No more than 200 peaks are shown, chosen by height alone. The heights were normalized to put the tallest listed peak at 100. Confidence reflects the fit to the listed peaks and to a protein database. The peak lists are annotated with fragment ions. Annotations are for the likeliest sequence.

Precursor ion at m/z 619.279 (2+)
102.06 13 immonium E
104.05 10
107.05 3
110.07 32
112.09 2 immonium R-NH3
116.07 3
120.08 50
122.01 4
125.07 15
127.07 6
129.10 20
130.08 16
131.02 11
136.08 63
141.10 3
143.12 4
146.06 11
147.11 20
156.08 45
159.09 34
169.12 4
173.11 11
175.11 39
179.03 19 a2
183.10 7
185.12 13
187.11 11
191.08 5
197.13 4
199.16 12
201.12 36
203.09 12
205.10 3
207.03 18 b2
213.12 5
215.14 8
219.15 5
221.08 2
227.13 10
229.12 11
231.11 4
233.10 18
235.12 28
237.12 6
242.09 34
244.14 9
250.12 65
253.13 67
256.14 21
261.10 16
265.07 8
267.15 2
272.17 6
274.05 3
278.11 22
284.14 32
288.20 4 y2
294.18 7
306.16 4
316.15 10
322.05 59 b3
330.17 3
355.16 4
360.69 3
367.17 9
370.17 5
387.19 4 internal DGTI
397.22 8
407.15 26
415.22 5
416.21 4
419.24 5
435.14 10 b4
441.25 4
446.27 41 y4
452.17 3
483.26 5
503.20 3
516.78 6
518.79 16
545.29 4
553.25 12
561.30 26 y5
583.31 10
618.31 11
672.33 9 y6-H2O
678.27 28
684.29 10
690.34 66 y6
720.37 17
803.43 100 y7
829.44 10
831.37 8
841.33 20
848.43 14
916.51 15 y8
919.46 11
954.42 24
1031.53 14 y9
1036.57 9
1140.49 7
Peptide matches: {"GC[Methylthio]DILEDGTIR": 0.99}
PTMs: methylthio (MMTS) blocking on C2
Chemical formula: C49H84N14O19S2
Calculated monoisotopic mass: 1236.5479 Da
Cleavage: one end was not made by the enzyme
Stretches of unproven order: G1-C2, G8-T9, I10-R11

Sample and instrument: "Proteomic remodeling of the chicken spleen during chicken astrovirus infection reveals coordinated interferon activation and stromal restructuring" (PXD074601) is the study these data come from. The sample originates from Gallus gallus. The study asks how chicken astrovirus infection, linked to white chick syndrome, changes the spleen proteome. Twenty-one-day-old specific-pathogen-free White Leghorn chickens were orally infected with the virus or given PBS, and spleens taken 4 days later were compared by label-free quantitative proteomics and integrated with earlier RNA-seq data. The sample: strain: specific-pathogen-free White Leghorn; material: spleen; time: 4 days post-infection. Protease used: trypsin. Source instrument: Q Exactive.